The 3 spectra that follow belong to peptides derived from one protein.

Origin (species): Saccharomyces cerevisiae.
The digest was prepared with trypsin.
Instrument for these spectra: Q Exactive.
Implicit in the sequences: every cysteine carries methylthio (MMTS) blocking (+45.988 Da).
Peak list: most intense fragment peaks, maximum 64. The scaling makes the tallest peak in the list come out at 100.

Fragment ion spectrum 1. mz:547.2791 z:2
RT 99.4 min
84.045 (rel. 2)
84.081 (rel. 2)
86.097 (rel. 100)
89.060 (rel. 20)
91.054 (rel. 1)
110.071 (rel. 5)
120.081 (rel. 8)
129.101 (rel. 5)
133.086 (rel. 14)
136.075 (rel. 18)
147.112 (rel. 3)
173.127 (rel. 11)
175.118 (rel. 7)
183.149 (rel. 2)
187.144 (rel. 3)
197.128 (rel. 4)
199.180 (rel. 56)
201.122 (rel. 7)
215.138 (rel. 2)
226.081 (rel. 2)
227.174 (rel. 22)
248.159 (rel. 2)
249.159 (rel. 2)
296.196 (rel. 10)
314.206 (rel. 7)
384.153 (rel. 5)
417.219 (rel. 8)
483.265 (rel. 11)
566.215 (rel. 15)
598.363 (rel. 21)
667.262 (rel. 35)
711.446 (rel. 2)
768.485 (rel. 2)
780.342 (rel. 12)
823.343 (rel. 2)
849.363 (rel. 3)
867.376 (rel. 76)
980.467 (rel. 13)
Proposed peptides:
1) ILSLTCGQGR - confident, 99%
Marked peaks: immonium Q-NH3 84.045, immonium L/I 86.097, int(LS-CO) 173.127, y1 175.118, int(LT-CO) 187.144, int(LT-H2O) 197.128, a2 199.180, int(LS) 201.122, int(LT) 215.138, b2 227.174, b3-H2O 296.196, b3 314.206, y4 417.219, y5 566.215, y6 667.262, y7 780.342, y8-H2O 849.363, y8 867.376, y9 980.467

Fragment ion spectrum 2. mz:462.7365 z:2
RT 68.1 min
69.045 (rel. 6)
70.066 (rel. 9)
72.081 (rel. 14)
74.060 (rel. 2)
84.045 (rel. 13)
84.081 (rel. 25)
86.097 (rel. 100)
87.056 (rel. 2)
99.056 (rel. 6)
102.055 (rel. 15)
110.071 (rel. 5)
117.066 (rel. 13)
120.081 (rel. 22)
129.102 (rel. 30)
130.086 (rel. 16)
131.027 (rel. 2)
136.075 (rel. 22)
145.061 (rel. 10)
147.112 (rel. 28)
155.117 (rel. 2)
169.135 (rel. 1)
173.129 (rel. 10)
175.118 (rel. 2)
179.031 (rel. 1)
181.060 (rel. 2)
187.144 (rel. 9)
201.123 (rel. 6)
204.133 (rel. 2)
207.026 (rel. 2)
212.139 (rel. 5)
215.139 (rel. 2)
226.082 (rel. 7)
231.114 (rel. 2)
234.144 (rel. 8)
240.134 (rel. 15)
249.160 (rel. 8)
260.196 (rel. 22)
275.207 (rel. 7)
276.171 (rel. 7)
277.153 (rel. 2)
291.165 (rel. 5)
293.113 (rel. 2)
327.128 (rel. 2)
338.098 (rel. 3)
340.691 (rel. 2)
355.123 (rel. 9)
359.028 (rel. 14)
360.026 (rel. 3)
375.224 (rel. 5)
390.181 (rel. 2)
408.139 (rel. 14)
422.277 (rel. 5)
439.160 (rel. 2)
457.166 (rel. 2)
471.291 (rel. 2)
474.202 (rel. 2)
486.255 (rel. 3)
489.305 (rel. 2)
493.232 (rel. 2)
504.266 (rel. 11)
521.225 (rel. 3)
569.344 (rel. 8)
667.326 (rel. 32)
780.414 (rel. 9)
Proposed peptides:
1) GSLYEDIK - confident, 99%
Marked peaks: immonium E-H2O 84.045, immonium K-NH3 84.081, immonium L/I 86.097, immonium E 102.055, a2 117.066, y1-H2O 129.102, y1-NH3 130.086, immonium Y 136.075, b2 145.061, y1 147.112, int(SL-CO) 173.129, int(SL) 201.123, b3-H2O 240.134, int(LY-CO) 249.160, y2 260.196, int(LY) 277.153, int(YE) 293.113, y3 375.224, int(YED) 408.139, y4-H2O 486.255, int(SLYE) 493.232, y4 504.266, int(LYED) 521.225, y5 667.326, y6 780.414

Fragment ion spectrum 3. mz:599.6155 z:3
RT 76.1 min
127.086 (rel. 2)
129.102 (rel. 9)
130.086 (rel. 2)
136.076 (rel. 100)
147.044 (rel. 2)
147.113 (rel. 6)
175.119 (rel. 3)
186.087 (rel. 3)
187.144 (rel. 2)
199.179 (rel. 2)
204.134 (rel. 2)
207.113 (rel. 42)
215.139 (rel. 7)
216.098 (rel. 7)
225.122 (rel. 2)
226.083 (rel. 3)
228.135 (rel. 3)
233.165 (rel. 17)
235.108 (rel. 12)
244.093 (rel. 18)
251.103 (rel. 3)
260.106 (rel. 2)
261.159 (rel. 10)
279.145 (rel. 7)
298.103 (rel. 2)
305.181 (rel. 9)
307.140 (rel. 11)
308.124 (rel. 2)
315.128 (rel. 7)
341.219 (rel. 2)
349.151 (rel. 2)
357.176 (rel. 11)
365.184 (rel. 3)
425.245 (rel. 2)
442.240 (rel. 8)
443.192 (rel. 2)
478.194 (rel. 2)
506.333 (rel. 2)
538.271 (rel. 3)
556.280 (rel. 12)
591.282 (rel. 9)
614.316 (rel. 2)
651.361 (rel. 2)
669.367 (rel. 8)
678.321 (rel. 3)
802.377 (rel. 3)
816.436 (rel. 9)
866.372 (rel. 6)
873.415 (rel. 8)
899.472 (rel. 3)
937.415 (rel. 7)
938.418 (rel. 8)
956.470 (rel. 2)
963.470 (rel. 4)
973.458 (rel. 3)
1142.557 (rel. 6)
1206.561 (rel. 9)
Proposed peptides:
1) YANEINEM(ox)FINHTGK - confident, 99%
Marked peaks: y1-H2O 129.102, y1-NH3 130.086, immonium Y 136.076, y1 147.113, int(AN) 186.087, y2 204.134, a2 207.113, int(NE-CO) 216.098, int(NE-H2O) 226.083, int(IN) 228.135, int(FI-CO) 233.165, b2 235.108, int(NE) 244.093, int(FI) 261.159, y3 305.181, int(ANE) 315.128, b3 349.151, int(NEI) 357.176, y4 442.240, b4 478.194, y5-H2O 538.271, y5 556.280, b5 591.282, y6-H2O 651.361, y6 669.367, y7 816.436, y8-CH4SO 899.472, y8 963.470, y10-CH4SO 1142.557, y10 1206.561

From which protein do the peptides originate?
Transcription elongation factor SPT6 (SPT6, P23615).

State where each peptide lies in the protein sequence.
YANEINEMFINHTGK (477-491), GSLYEDIK (617-624), ILSLTCGQGR (750-759).

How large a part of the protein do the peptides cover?
Coverage by residue: 33 of 1451 (2%).